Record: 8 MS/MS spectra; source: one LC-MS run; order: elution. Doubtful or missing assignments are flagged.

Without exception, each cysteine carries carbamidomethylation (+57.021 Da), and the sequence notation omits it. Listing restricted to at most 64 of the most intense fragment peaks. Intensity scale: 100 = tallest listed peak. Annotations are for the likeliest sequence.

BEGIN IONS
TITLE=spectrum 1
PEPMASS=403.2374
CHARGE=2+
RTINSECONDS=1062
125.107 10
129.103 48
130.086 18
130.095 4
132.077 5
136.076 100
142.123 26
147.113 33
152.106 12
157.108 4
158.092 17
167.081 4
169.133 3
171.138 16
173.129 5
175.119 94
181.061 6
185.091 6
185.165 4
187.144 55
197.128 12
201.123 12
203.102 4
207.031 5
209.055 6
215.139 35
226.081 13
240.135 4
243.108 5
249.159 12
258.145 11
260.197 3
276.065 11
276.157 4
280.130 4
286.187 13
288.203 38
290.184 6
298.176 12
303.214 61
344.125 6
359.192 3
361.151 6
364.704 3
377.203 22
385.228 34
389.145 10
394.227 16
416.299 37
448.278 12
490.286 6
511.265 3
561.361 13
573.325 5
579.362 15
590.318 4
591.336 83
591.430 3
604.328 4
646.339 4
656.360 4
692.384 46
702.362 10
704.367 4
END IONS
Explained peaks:
| m/z | ion |
|---|---|
| 147.113 | y1 |
| 276.157 | y2 |
| 377.203 | y3 |
| 490.286 | y4 |
| 591.336 | y5 |
| 692.384 | y6 |
| 215.139 | b2 |
| 129.103 | y1-H2O |
| 130.086 | y1-NH3 |
| 258.145 | y2-H2O |
| 359.192 | y3-H2O |
| 573.325 | y5-H2O |
| 197.128 | b2-H2O |
| 298.176 | b3-H2O |
| 187.144 | a2 |
| 394.227 | prec-H2O^2 |
Best candidate: LTTLTEK
Certainty: 99%

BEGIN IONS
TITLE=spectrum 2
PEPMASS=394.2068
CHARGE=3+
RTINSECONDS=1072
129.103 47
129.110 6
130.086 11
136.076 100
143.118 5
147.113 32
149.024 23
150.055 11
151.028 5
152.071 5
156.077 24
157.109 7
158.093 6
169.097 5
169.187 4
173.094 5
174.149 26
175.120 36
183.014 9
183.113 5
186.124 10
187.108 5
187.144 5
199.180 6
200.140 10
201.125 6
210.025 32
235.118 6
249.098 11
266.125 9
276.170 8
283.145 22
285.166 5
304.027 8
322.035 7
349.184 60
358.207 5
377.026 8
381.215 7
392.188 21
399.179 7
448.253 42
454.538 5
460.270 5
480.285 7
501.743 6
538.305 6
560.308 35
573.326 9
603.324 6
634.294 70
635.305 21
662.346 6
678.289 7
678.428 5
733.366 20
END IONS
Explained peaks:
| m/z | ion |
|---|---|
| 175.120 | y1 |
| 349.184 | y3 |
| 448.253 | y4 |
| 662.346 | y6 |
| 285.166 | b2 |
| 634.294 | b5 |
| 733.366 | b6 |
| 157.109 | y1-H2O |
| 158.093 | y1-NH3 |
| 136.076 | imm(Y) |
Best candidate: RQYADVVSSR
Certainty: 90%

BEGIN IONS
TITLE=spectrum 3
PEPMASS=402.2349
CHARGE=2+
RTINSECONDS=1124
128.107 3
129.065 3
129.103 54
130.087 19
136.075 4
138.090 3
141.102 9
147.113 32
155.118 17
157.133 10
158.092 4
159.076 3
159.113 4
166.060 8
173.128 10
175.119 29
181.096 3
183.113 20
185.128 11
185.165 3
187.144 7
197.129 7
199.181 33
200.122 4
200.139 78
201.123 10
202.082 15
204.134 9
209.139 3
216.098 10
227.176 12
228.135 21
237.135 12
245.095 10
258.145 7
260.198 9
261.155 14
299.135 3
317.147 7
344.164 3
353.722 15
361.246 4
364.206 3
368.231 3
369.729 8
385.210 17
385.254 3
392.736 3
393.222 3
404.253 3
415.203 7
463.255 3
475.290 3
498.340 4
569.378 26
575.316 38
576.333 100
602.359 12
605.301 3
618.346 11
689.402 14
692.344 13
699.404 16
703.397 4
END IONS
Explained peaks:
| m/z | ion |
|---|---|
| 147.113 | y1 |
| 260.198 | y2 |
| 361.246 | y3 |
| 475.290 | y4 |
| 576.333 | y5 |
| 228.135 | b2 |
| 129.103 | y1-H2O |
| 130.087 | y1-NH3 |
| 200.139 | a2 |
| 299.135 | int. TNT-H2O |
| 317.147 | int. TNT |
Best candidate: NITNTLK
Certainty: 75%

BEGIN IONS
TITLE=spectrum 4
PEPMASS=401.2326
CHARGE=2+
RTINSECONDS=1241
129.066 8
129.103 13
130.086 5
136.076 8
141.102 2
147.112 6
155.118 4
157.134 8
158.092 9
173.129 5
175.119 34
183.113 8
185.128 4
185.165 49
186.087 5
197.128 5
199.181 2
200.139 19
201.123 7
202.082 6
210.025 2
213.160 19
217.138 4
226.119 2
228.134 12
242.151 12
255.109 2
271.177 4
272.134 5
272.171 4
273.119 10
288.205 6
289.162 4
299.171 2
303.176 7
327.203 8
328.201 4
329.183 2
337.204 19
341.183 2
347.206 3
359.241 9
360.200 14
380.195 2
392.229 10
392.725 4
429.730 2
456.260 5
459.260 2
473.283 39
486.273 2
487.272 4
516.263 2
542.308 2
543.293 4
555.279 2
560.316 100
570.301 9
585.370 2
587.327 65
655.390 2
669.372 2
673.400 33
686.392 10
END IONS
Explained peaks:
| m/z | ion |
|---|---|
| 175.119 | y1 |
| 288.205 | y2 |
| 359.241 | y3 |
| 473.283 | y4 |
| 560.316 | y5 |
| 673.400 | y6 |
| 337.204 | y6^2 |
| 129.066 | b2 |
| 242.151 | b3 |
| 329.183 | b4 |
| 158.092 | y1-NH3 |
| 271.177 | y2-NH3 |
| 456.260 | y4-NH3 |
| 542.308 | y5-H2O |
| 543.293 | y5-NH3 |
| 655.390 | y6-H2O |
| 328.201 | y6-H2O^2 |
| 392.229 | prec-H2O^2 |
| 157.134 | int. AL-CO |
| 173.129 | int. LS-CO |
| 183.113 | int. LS-H2O |
| 185.128 | int. AL |
| 186.087 | int. NA |
| 201.123 | int. LS |
| 202.082 | int. SN |
| 255.109 | int. SNA-H2O |
| 273.119 | int. SNA |
| 299.171 | int. NAI |
Best candidate: GALSNAIR
Certainty: 90%

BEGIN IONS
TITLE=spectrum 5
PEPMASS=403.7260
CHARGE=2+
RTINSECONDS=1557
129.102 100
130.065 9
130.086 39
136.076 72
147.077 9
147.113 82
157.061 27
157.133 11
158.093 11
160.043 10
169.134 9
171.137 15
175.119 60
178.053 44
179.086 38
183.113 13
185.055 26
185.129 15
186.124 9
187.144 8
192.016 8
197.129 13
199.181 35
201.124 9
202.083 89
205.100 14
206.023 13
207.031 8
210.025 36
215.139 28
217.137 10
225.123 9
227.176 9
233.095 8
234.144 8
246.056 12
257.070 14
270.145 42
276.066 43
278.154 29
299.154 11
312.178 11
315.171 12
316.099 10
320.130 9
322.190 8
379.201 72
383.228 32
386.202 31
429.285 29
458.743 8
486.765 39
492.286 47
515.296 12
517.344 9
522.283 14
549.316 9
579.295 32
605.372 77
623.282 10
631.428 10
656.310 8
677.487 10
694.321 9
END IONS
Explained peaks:
| m/z | ion |
|---|---|
| 147.113 | y1 |
| 278.154 | y2 |
| 379.201 | y3 |
| 492.286 | y4 |
| 605.372 | y5 |
| 202.083 | b2 |
| 315.171 | b3 |
| 129.102 | y1-H2O |
| 130.086 | y1-NH3 |
| 185.055 | b2-NH3 |
Best candidate: SNLLTMK
Certainty: 85%

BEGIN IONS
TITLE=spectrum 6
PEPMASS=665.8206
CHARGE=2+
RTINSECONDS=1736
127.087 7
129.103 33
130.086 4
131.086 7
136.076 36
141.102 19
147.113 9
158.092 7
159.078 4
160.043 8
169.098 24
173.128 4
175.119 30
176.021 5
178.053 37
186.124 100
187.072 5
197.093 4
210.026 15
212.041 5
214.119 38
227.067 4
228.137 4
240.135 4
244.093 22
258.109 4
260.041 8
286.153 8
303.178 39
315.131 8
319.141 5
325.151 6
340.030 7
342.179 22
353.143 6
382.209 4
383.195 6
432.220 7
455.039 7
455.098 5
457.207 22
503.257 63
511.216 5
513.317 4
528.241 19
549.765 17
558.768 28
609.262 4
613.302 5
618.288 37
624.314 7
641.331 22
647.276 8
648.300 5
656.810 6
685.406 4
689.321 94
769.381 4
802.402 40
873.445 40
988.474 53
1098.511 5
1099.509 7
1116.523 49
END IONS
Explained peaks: no ion series assigned
Best candidate: not identified

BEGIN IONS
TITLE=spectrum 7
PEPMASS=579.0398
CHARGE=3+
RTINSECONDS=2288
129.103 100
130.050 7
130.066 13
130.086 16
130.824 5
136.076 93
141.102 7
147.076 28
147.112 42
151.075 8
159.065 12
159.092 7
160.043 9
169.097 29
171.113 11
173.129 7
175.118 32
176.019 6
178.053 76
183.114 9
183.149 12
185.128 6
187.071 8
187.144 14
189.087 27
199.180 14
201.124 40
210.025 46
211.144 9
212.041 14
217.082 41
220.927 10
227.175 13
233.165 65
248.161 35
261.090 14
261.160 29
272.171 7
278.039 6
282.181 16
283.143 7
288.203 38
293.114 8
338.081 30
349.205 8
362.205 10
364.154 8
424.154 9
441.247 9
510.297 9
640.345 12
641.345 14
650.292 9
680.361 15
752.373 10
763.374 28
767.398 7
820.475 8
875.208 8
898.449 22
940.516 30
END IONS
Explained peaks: no ion series assigned
Best candidate: unassigned

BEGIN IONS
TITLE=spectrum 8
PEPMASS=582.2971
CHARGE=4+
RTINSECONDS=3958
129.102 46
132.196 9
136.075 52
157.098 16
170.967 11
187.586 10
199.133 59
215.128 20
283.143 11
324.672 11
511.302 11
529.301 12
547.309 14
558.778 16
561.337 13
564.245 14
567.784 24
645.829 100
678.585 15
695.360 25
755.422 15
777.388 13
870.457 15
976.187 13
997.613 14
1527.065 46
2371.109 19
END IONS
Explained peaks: no ion series assigned
Best candidate: no confident match

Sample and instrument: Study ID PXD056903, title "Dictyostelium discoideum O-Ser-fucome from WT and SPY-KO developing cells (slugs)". Organism: Dictyostelium discoideum. Anti-FOS antibody bead immunoprecipitation from CHAPS lysate, elution with methylfucoside in urea, reduction, alkylation, LysC/trypsin digestion, C18 cleanup; nanoLC 75 min gradient, Q Exactive Plus, stepped HCD, top 20. Recorded for this sample: strain: AX3; genotype: wild type; treatment: immunoprecipitation with anti-O-Ser-fucose antibody; extract: anti-FOS immunoprecipitate. The peptides result from digestion with trypsin. Fragmentation was carried out by HCD, with Q Exactive Plus as the instrument.